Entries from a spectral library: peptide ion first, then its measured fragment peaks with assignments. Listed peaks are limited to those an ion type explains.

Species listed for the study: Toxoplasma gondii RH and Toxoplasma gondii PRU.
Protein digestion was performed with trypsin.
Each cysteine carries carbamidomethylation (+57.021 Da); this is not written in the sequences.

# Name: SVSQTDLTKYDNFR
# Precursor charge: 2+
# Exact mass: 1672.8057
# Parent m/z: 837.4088
ProductMz	Height	Ion
159.114	5	a2
175.120	2	y1
187.108	4	b2
216.099	5	int. SQ
317.146	1	int. SQT
322.188	3	y2
432.175	4	int. SQTD
436.231	16	y3
551.258	9	y4
586.291	3	y9^2
600.262	2	b6-H2O
618.278	1	b6
627.812	1	y10-H2O^2
628.302	2	y10-NH3^2
636.815	6	y10^2
714.321	38	y5
735.357	5	y12-H2O^2
744.361	22	y12^2
828.412	3	parent-H2O^2
842.416	42	y6
943.465	80	y7
1039.515	5	y8-NH3
1056.550	62	y8
1171.571	56	y9
1254.605	11	y10-H2O
1272.621	100	y10
1487.702	50	y12
Certainty: 99%